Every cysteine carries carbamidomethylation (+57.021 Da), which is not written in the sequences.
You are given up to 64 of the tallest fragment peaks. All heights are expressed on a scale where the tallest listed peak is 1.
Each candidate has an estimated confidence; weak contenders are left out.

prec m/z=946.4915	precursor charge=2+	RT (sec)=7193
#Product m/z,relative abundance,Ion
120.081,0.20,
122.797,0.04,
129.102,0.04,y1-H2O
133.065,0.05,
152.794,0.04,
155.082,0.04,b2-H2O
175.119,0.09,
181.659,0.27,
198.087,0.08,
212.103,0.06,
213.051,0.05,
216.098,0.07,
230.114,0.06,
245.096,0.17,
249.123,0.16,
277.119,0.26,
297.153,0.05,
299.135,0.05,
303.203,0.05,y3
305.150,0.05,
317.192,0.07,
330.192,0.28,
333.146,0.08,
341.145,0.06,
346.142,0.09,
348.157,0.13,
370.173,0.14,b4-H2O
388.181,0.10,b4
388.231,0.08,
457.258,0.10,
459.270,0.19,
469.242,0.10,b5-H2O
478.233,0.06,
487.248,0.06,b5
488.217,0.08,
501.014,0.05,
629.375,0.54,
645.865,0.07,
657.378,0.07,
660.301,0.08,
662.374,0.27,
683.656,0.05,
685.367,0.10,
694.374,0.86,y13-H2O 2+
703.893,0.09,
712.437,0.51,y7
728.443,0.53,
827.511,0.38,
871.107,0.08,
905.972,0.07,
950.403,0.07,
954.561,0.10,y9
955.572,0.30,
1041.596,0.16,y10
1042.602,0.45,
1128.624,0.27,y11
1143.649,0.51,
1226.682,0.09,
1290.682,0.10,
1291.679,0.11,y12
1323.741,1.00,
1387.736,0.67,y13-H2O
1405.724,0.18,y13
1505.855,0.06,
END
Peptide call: ATNTVNYSSELPLAQGVK, 0.90
Modified residues: none
Molecular formula: C82H134N22O29
Mass error: -0.1 ppm
Explained intensity: 30%
Bonds covered: 8 of 17
Protein: aldehyde dehydrogenase (NAD(+)) (pcd, L7N650)
Location: 475-492
Protein's organism: Mycobacterium tuberculosis
Measured neutral mass: 1890.968 Da
Probably mixed in: FEAGTPM[+15.9949]TSQVVGLAAAAR, charge 2, m/z 946.98; its peaks: y1 175.119, b2 277.119, y3 317.192, b3 348.157, y4 388.231, y5 459.270, y7 629.375, y8 728.443, y9 827.511, y10 955.572, y11 1042.602, y12 1143.649, y13 1290.682

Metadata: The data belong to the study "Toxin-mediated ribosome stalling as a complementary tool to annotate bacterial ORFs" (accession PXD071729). The sample was sourced from Mycobacterium tuberculosis H37Rv. Protein cleavage by trypsin. The instrument used was Orbitrap Eclipse.